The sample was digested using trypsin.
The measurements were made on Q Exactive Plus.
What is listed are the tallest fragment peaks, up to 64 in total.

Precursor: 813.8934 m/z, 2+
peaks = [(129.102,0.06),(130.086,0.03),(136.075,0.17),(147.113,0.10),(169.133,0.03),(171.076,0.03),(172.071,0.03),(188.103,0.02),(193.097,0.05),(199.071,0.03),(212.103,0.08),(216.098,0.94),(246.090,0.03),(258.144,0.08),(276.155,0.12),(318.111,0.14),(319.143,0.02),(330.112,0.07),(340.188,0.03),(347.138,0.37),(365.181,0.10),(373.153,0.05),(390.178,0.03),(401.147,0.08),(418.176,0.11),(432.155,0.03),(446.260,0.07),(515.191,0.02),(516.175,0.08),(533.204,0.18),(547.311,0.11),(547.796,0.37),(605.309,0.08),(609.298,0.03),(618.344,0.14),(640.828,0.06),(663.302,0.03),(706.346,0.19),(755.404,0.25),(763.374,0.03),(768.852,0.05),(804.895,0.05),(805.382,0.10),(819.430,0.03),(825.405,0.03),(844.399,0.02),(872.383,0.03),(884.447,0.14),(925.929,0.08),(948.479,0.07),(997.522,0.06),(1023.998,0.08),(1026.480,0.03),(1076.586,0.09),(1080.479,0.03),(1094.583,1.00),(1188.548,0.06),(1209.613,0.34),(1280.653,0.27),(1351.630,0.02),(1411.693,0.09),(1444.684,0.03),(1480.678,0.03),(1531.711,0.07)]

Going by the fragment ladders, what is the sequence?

The precursor sits at m/z 813.8934 with charge 2+, so the neutral mass is 1625.772 Da.

The y-ion series, read from the C-terminus, with a start of 19.018 (water plus a proton):
y1 147.113: +128.095 = K
y2 276.155: +129.042 = E
y4 446.260: +170.105 = possibly A + V, or G + L/I
y5 547.311: +101.051 = T
y6 618.344: +71.033 = A
y7 755.404: +137.060 = H
y8 884.447: +129.043 = E
y9 997.522: +113.075 = L/I
y10 1094.583: +97.061 = P
y11 1209.613: +115.030 = D
y12 1280.653: +71.040 = A
y13 1411.693: +131.040 = M
From the last y ion to the whole peptide (MH+): 215.09 = possibly N + T, or Q + S

The b ladder begins at 1.007 (a proton) and is read from the N-terminus:
b2 216.098: +215.091 = possibly N + T, or Q + S
b3 347.138: +131.040 = M
b4 418.176: +71.038 = A
b5 533.204: +115.028 = D
b? 872.383: +339.179 = an open gap
b? 1080.479: +208.096 = possibly A + H
b? 1351.630: +271.151 = an open gap
b? 1480.678: +129.048 = E
From: last b ion; to: whole peptide (MH+ - H2O); difference: 128.09 = K

That gives [215.091 Da]MADPLEHAT[170.105 Da]EK; these steps do not settle the rest. Any L could be I.

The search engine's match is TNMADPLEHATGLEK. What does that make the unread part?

- TN: calculated 215.091, observed 215.091
- GL: calculated 170.106, observed 170.105
The peptide's calculated mass is 1625.772 Da.

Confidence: 99%
Ions assigned:
mz,ion
147.113,y1
276.155,y2
446.260,y4
547.311,y5
618.344,y6
755.404,y7
884.447,y8
997.522,y9
1094.583,y10
547.796,y10++
1209.613,y11
605.309,y11++
1280.653,y12
640.828,y12++
1411.693,y13
706.346,y13++
763.374,y14++
216.098,b2
347.138,b3
418.176,b4
533.204,b5
872.383,b8
1080.479,b10
1351.630,b13
1480.678,b14
129.102,y1-H2O
130.086,y1-NH3
258.144,y2-H2O
199.071,b2-NH3
330.112,b3-NH3
401.147,b4-NH3
515.191,b5-H2O
516.175,b5-NH3
188.103,a2
319.143,a3
390.178,a4
804.895,parent-H2O++
805.382,parent-NH3++
246.090,NM internal
318.111,MAD internal
340.188,PLE internal
432.155,NMAD internal